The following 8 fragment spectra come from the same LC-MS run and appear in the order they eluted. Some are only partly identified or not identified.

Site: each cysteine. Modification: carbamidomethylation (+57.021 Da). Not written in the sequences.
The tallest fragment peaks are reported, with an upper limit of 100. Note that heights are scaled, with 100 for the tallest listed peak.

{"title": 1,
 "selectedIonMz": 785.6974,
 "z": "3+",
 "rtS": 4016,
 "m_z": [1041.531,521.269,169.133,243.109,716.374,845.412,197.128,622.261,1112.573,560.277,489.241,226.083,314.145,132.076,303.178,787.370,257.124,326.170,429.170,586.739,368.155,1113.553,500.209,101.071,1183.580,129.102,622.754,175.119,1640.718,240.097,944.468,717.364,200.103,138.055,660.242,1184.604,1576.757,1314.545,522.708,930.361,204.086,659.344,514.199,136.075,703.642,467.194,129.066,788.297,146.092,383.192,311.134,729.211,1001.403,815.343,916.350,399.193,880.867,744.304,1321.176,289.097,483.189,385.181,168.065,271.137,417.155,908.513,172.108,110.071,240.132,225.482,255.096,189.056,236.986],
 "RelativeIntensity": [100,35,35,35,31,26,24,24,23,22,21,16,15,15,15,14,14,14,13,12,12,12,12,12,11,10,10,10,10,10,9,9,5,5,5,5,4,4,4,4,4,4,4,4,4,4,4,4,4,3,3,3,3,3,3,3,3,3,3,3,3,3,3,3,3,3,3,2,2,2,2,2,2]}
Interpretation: NQAN[+0.9840]ACQQQQAAPVEGVAGEQR
Posterior probability: 0.99
Mass error: +1.5 ppm | Matched intensity: 69% | Cleavages seen: 17 of 21
Interpreted peaks:
- 1041.531: y10
- 521.269: y10^2+
- 169.133: int(PV-CO)
- 243.109: b2
- 716.374: y7
- 845.412: y8
- 197.128: int(PV)
- 1112.573: y11
- 560.277: y5
- 489.241: y4
- 226.083: b2-NH3
- 314.145: b3
- 303.178: y2
- 257.124: int(QQ)
- 326.170: int(PVE)
- 429.170: b4
- 500.209: b5
- 101.071: immonium Q
- 175.119: y1
- 944.468: y9
- 200.103: int(QA)
- 660.242: b6
- 1314.545: b12
- 659.344: y6
- 129.066: int(AG)
- 788.297: b7
- 383.192: int(PVEG)
- 916.350: b8
- 289.097: int(CQ)
- 483.189: b5-NH3
- 385.181: int(QQQ)
- 271.137: int(QAA)
- 417.155: int(CQQ)
- 172.108: int(QA-CO)
- 240.132: int(AAP)

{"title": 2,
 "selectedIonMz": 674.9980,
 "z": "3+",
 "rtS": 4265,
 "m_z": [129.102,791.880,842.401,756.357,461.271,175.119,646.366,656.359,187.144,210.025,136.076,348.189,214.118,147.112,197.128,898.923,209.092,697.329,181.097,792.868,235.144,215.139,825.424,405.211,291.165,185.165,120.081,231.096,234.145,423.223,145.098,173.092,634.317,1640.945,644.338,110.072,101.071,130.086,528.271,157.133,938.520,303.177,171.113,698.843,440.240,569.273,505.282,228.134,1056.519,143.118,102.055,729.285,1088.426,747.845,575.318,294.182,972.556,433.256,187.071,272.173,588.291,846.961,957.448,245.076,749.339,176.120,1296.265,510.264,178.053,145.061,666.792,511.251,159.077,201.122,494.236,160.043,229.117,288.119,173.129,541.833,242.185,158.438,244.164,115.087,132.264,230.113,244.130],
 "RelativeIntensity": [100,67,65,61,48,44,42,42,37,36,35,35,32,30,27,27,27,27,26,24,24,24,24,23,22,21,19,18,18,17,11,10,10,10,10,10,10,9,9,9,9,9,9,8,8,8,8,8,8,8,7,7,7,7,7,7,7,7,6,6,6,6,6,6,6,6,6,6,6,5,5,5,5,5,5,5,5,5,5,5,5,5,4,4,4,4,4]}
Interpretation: EPLTADEEEALKQEHQR
Posterior probability: 0.99
Mass error: +3.3 ppm | Matched intensity: 31% | Cleavages seen: 13 of 16
Interpreted peaks:
- 791.880: y13^2+
- 842.401: y14^2+
- 756.357: y12^2+
- 175.119: y1
- 209.092: b2-H2O
- 697.329: y5
- 825.424: y6
- 423.223: b4-H2O
- 634.317: y10^2+
- 110.072: immonium H
- 101.071: immonium Q
- 938.520: y7
- 303.177: y2
- 698.843: y11^2+
- 440.240: y3
- 569.273: y4
- 505.282: y8^2+
- 102.055: a1
- 747.845: y12-NH3^2+
- 176.120: y1 13C
- 288.119: int(TAD)

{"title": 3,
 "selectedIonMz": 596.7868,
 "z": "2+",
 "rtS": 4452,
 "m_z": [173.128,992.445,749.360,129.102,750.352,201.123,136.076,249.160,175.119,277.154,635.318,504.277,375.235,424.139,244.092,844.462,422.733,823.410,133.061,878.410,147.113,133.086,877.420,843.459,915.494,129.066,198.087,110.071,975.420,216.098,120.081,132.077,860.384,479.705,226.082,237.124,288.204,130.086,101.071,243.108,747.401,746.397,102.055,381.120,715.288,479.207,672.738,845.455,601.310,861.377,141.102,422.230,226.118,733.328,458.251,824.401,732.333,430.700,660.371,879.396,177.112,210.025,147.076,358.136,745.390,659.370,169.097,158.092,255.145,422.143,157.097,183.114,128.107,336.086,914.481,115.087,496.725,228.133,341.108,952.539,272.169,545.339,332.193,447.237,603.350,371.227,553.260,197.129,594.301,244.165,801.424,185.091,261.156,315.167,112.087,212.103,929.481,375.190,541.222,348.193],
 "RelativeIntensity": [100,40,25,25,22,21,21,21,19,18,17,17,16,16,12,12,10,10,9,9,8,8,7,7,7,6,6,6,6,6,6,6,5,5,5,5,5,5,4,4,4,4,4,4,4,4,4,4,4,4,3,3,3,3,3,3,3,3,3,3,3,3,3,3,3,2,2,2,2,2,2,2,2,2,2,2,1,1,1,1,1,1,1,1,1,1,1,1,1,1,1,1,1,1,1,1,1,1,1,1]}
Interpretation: SLNQ[+0.9840]NMESLR
Posterior probability: 0.55
Alternatives: SLNQN[+0.9840]MESLR (confidence 0.40)
Interpreted peaks for the first candidate:
- 173.128: a2
- 992.445: y8
- 749.360: y6
- 201.123: b2
- 175.119: y1
- 635.318: y5
- 504.277: y4
- 375.235: y3
- 244.092: int(NQ[+0.9840])
- 878.410: y7
- 975.420: y8-NH3
- 216.098: int(NQ[+0.9840]-CO)
- 860.384: y7-H2O
- 288.204: y2
- 102.055: immonium E
- 861.377: y7-NH3
- 732.333: y6-NH3
- 430.700: y7-H2O^2+
- 358.136: int(NQ[+0.9840]N)
- 158.092: y1-NH3
- 183.114: b2-H2O
- 496.725: y8^2+
- 228.133: int(LN)
- 315.167: b3
- 112.087: immonium R-NH3
- 541.222: b5-NH3

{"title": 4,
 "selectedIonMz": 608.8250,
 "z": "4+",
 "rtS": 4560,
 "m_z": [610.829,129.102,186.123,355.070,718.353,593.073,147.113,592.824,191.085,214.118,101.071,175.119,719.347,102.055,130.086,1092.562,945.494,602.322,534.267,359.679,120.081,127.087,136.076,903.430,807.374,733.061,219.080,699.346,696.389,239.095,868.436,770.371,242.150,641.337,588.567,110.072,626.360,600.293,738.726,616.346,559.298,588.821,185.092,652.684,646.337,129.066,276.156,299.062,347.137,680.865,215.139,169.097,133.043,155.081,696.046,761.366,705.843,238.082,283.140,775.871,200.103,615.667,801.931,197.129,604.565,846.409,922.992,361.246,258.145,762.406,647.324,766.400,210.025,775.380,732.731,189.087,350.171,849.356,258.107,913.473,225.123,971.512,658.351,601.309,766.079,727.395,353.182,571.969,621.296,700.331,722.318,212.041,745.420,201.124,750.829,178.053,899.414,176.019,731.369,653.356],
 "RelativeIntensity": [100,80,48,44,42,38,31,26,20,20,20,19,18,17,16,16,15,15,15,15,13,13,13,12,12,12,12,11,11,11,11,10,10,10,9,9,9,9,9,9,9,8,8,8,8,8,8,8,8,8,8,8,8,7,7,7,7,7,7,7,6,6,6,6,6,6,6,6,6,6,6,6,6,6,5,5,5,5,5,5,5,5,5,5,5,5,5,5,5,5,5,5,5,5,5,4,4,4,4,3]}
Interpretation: M[+15.9949]AQLQLENKELESEKEQLKK
Posterior probability: 0.90
Mass error: +3.3 ppm | Matched intensity: 30% | Cleavages seen: 9 of 19
Interpreted peaks:
- 129.102: y1-H2O
- 593.073: prec-CH4SO^4+ 13C
- 147.113: y1
- 592.824: prec-CH4SO^4+
- 191.085: a2
- 101.071: immonium Q
- 102.055: immonium E
- 130.086: y1-NH3
- 219.080: b2
- 738.726: y18^3+
- 616.346: y10^2+
- 347.137: b3
- 680.865: y11^2+
- 155.081: b2-CH4SO
- 696.046: y17^3+
- 283.140: b3-CH4SO
- 615.667: y15^3+
- 801.931: y13^2+
- 604.565: prec-NH3^4+
- 922.992: y15^2+
- 762.406: y19^3+
- 766.400: b7-CH4SO
- 658.351: y16^3+

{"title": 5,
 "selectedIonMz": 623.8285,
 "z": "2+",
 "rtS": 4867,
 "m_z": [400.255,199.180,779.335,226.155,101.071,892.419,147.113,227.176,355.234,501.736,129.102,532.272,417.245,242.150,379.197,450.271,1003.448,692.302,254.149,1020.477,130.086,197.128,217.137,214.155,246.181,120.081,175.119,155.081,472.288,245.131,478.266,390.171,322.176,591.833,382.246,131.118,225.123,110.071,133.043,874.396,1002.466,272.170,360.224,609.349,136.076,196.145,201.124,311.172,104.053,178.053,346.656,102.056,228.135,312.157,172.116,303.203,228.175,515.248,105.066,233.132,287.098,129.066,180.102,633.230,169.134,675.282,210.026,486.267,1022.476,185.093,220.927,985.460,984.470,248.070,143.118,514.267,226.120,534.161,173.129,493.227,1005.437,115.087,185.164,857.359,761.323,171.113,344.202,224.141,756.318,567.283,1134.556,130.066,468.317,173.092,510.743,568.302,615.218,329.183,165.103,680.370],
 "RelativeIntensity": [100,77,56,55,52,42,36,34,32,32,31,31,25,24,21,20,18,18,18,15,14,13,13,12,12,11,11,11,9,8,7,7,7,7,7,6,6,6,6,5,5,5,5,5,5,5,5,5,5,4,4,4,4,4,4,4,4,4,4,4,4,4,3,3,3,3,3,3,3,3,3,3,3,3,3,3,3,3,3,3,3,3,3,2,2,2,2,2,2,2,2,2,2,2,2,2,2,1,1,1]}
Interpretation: LLQLSCN[+0.9840]GNVK
Posterior probability: 0.99
Mass error: +3.0 ppm | Matched intensity: 56% | Cleavages seen: 10 of 10
Interpreted peaks:
- 199.180: a2
- 779.335: y7
- 101.071: immonium Q
- 892.419: y8
- 147.113: y1
- 227.176: b2
- 355.234: b3
- 501.736: y9-H2O^2+
- 129.102: y1-H2O
- 532.272: y5
- 417.245: y4
- 242.150: int(LQ)
- 1003.448: y9-NH3
- 692.302: y6
- 1020.477: y9
- 130.086: y1-NH3
- 214.155: int(LQ-CO)
- 246.181: y2
- 390.171: y7^2+
- 133.043: immonium C(cam)
- 1002.466: y9-H2O
- 360.224: y3
- 201.124: int(LS)
- 311.172: int(QLS-H2O)
- 346.656: y6^2+
- 515.248: y5-NH3
- 287.098: int(N[+0.9840]GN)
- 675.282: y6-NH3
- 248.070: int(SC)
- 173.129: int(LS-CO)
- 761.323: y7-H2O
- 567.283: y10^2+
- 468.317: b4
- 510.743: y9^2+
- 329.183: int(QLS)

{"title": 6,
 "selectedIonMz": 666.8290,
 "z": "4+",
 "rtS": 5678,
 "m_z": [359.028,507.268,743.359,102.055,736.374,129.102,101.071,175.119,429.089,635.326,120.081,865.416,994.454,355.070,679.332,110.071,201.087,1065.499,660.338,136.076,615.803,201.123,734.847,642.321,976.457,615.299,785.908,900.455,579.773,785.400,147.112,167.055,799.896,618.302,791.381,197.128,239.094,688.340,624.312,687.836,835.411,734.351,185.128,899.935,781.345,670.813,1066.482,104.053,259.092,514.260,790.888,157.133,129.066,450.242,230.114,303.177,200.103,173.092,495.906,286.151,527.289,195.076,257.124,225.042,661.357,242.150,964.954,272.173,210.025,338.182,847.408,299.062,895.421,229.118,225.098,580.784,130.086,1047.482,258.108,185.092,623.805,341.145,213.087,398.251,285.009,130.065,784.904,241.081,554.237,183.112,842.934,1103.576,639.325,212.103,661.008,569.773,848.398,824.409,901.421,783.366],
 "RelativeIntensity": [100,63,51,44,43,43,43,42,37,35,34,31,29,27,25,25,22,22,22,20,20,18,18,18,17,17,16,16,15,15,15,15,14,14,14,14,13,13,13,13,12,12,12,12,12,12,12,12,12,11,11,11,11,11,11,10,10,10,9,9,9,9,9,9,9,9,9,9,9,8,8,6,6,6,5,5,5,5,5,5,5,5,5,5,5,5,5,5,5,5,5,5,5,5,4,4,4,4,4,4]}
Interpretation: RLQEDKEQMAQQLAEETQGFQR at M+1
Posterior probability: 0.90
Matched intensity: 59% | Cleavages seen: 17 of 21
Interpreted peaks:
- 507.268: y4
- 743.359: b12^2+
- 102.055: immonium E
- 736.374: y6
- 101.071: immonium Q
- 175.119: y1
- 635.326: y5
- 120.081: immonium F
- 865.416: y7
- 994.454: y8
- 679.332: b11^2+
- 201.087: int(AE)
- 1065.499: y9
- 615.803: b10^2+ 13C
- 734.847: b12-NH3^2+
- 642.321: b5
- 976.457: y8-H2O
- 615.299: b10^2+
- 579.773: b9^2+
- 799.896: b13^2+
- 618.302: y5-NH3
- 791.381: b13-NH3^2+
- 624.312: b5-H2O
- 835.411: b14^2+
- 734.351: b12-H2O^2+
- 185.128: int(LA)
- 899.935: b15^2+
- 670.813: b11-NH3^2+
- 104.053: immonium M
- 259.092: int(EE)
- 514.260: b8^2+
- 790.888: b13-H2O^2+
- 157.133: int(LA-CO)
- 450.242: y3
- 230.114: int(TQ)
- 303.177: y2
- 200.103: int(AQ)
- 173.092: int(AE-CO)
- 495.906: b12^3+
- 286.151: y2-NH3
- 527.289: b4
- 257.124: int(QQ)
- 242.150: int(LQ)
- 847.408: y7-H2O
- 580.784: y10-H2O^2+
- 1047.482: y9-H2O
- 258.108: int(QE)
- 398.251: b3
- 241.081: int(EE-H2O)
- 212.103: int(TQ-H2O)
- 848.398: y7-NH3

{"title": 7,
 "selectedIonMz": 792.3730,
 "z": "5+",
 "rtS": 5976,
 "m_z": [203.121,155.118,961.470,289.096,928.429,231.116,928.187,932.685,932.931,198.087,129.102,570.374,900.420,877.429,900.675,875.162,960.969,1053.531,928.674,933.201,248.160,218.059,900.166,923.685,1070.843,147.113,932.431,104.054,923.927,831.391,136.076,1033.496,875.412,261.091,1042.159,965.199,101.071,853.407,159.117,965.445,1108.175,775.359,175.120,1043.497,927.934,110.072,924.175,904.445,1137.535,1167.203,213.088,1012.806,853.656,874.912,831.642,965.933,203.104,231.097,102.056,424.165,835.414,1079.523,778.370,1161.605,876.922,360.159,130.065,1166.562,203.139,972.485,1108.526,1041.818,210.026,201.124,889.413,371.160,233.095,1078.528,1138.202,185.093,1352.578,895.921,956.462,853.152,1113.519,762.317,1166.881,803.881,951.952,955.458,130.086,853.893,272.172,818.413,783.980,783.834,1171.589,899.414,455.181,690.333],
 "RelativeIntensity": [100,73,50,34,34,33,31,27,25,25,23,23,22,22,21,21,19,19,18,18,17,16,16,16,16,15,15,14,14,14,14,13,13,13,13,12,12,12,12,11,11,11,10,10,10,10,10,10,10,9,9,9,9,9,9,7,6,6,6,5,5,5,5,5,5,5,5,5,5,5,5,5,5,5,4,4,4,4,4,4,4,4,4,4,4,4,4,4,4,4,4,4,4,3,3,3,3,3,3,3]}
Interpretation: VMETSAQSSGDHQEQHVSVQEMQELKETLNQAETK at M+1
Posterior probability: 0.90
Matched intensity: 27% | Cleavages seen: 14 of 34
Interpreted peaks:
- 203.121: a2
- 231.116: b2
- 129.102: y1-H2O
- 1053.531: y18^2+
- 248.160: y2
- 1070.843: y28^3+
- 147.113: y1
- 104.054: immonium M
- 1033.496: y9
- 1042.159: y27^3+ 13C
- 101.071: immonium Q
- 110.072: immonium H
- 1012.806: y26^3+
- 102.056: immonium E
- 1161.605: y10
- 360.159: b3
- 1041.818: y27^3+
- 1113.519: y29^3+
- 951.952: y16-NH3^2+
- 955.458: y24^3+
- 130.086: y1-NH3
- 1171.589: y20^2+
- 690.333: y6

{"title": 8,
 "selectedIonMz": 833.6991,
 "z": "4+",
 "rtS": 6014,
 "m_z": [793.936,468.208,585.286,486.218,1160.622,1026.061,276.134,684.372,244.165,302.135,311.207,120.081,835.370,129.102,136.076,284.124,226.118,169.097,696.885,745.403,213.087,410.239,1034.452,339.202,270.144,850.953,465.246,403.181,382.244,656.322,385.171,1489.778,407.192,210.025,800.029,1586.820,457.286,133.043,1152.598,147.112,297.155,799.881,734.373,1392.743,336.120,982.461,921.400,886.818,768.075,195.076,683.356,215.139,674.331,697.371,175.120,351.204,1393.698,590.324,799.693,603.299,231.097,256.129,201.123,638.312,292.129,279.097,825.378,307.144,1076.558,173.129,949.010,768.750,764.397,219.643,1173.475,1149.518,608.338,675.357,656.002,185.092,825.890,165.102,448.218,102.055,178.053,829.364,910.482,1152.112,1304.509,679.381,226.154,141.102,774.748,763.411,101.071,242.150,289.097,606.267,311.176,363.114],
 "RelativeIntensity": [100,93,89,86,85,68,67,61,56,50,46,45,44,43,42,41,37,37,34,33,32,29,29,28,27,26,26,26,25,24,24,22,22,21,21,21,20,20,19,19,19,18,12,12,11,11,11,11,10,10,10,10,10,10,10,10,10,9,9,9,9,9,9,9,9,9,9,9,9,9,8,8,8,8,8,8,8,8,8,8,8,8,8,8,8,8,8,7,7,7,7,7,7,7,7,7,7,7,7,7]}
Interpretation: [+42.0106]-STATTVAPAGIPATPGPVNPPPPEVSNPSKPGRK
Posterior probability: 0.90
Mass error: +3.0 ppm | Matched intensity: 56% | Cleavages seen: 15 of 33
Interpreted peaks:
- 793.936: y15^2+
- 585.286: b6-H2O
- 486.218: b5-H2O
- 1160.622: y23^2+
- 1026.061: y20^2+
- 684.372: y20^3+
- 302.135: b3
- 129.102: y1-H2O
- 284.124: b3-H2O
- 226.118: int(PAG)
- 169.097: int(AP)
- 696.885: y13^2+
- 745.403: y14^2+
- 213.087: b2-H2O
- 410.239: int(PSKP)
- 339.202: int(VAPA)
- 270.144: int(PAT)
- 850.953: y16^2+
- 465.246: int(PGPVN)
- 403.181: b4
- 656.322: b7-H2O
- 385.171: b4-H2O
- 457.286: y4
- 147.112: y1
- 297.155: int(APAG)
- 1392.743: y13
- 886.818: y27^3+
- 674.331: b7
- 351.204: int(PGPV)
- 603.299: b6
- 231.097: b2
- 256.129: int(TPG)
- 201.123: int(TV)
- 1076.558: y21^2+
- 173.129: int(TV-CO)
- 949.010: y18^2+
- 185.092: int(PS)
- 102.055: a1
- 910.482: y28^3+
- 1152.112: y23-NH3^2+
- 226.154: int(KP)
- 141.102: int(AP-CO)
- 242.150: int(AGI)

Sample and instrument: The analysed material came from Homo sapiens. Experimental condition: strain: primary erythroid progenitor (CFU-E) cells; material: whole cell lysate; clinical group: healthy donor; treatment: unstimulated, growth factor deprived; method: label-free LC-MS/MS, Q Exactive. Cleavage enzyme: trypsin. Fragmentation used: HCD.